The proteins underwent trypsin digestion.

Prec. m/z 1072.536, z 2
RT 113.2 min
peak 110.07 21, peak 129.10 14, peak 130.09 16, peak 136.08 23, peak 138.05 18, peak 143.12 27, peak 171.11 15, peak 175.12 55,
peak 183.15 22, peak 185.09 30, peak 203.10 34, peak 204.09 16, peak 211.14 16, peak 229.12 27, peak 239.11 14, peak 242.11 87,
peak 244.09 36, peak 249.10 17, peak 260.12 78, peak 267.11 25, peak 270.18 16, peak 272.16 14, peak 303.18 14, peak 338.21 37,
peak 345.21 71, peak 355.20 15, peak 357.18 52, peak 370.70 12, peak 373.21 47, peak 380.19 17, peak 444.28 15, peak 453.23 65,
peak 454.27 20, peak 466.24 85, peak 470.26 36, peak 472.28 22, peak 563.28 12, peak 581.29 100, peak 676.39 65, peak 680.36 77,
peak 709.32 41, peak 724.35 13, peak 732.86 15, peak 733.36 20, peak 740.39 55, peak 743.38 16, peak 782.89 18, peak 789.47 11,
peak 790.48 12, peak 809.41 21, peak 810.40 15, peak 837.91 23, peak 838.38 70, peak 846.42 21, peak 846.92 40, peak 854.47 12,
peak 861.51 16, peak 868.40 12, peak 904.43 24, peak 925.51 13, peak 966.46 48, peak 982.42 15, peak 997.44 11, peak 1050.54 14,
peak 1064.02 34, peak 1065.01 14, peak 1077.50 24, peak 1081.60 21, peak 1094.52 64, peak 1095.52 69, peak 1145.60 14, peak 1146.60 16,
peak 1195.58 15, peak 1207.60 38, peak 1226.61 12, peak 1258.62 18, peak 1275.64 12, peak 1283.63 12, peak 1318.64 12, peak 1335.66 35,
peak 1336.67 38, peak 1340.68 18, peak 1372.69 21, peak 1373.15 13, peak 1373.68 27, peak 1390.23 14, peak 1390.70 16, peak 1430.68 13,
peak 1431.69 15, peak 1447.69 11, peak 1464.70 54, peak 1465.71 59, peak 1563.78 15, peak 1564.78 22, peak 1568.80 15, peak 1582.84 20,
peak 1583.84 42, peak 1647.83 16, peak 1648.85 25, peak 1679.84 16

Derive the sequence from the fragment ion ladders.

The precursor's neutral mass is 2143.057 Da, given m/z 1072.536 and charge 2+.

y series, read from the C-terminus, beginning at water plus a proton (19.018):
y1 175.12: +156.10 = R
y2 303.18: +128.06 = Q
y3 466.24: +163.06 = Y
y5 709.32: +243.08 = a mass that would fit D + Q, or E + N
y6 838.38: +129.06 = E
y7 966.46: +128.08 = K
y8 1094.52: +128.06 = Q
y9 1207.60: +113.08 = L/I
y10 1335.66: +128.06 = Q
y11 1464.70: +129.04 = E
Mass difference, last y ion to MH+: 679.36 = an unread stretch

b ions read from the N-terminal end; the starting point is a proton (1.007):
b(n) 338.21: +337.20 = an unread stretch
b(n) 453.23: +115.02 = D
b(n) 581.29: +128.06 = Q
b(n) 680.36: +99.07 = V
b(n) 809.41: +129.05 = E
b(n) 1050.54: +241.13 = a mass that would fit L/I + Q
b(n) 1563.78: +513.24 = an unread stretch

Across the two ladders, b 1563.78 to the complement of y 709.32: 128.03 = Q
Across the two ladders, b 1563.78 to the complement of y 466.24: 115.05 = D

Sequence with mass gaps: (337.20 Da)DQVEQLQKEQDYQR. Leu and Ile weigh the same, so both are written L.

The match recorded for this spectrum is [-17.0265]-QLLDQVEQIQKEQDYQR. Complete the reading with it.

[-17.0265]-QLL weighs 337.200, for the gap of 337.20.
Calculated mass 2143.055 Da; observed 2143.057 Da.

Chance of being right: 99%
Marked peaks:
175.12 y1
303.18 y2
466.24 y3
709.32 y5
838.38 y6
966.46 y7
1094.52 y8
1207.60 y9
1335.66 y10
1464.70 y11
732.86 y11 2+
846.42 y13 2+
338.21 b3
453.23 b4
581.29 b5
680.36 b6
809.41 b7
1050.54 b9
1563.78 b13
1077.50 y8-NH3
1318.64 y10-NH3
1447.69 y11-NH3
724.35 y11-NH3 2+
837.91 y13-NH3 2+
563.28 b5-H2O
1064.02 parent-NH3 2+
357.18 internal LDQ
470.26 internal LLDQ
136.08 immonium Y
733.36 y11 2+ isotope
846.92 y13 2+ isotope
1095.52 y8 isotope
1336.67 y10 isotope
1465.71 y11 isotope
1564.78 b13 isotope
Likely interfering peptide: TTGIVLDSGDGVTHNVPIYEGYALPHAIM[+15.9949]R (3+), giving b2 203.10, b3 260.12, b4 373.21, b5 472.28, y6 740.39